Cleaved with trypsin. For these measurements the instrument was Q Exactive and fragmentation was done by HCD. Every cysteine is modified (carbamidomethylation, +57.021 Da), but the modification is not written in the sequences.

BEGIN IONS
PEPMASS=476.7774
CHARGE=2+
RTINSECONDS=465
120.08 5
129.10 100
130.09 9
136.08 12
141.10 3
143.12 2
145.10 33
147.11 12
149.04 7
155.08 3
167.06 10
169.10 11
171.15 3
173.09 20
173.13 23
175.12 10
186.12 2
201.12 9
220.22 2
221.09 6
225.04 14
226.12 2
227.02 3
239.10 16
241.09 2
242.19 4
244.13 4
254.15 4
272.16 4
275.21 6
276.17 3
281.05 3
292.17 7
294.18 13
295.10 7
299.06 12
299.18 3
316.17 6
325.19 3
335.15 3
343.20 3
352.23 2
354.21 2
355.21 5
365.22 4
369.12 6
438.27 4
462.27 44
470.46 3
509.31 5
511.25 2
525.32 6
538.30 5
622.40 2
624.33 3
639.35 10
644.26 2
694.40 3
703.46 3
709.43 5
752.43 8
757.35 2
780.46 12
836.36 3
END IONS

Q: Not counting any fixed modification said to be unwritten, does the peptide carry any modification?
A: No modification to report.

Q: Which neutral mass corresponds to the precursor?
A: 951.540 Da, calculated as (m/z − 1.00728) × 2.

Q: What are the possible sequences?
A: {"TAASIAYKK": 0.99}

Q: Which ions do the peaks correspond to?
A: y1-H2O = 129.10 | a2 = 145.10 | b2 = 173.09 | Y immonium = 136.08 | y7 = 780.46 | y1 = 147.11 | y1-NH3 = 130.09 | y2 = 275.21 | y4 = 509.31 | y6 = 709.43 | b3 = 244.13 | y3 = 438.27 | ASI internal = 272.16 | ASI-H2O internal = 254.15 | AASI internal = 343.20 | b2-H2O = 155.08 | y5 = 622.40 | b3-H2O = 226.12

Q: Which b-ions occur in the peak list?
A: b2 and b3.

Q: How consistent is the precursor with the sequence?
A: Compared with the calculated m/z (476.7767), the error amounts to +1.4 ppm.

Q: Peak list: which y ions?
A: y1, y2, y3, y4, y5, y6 and y7.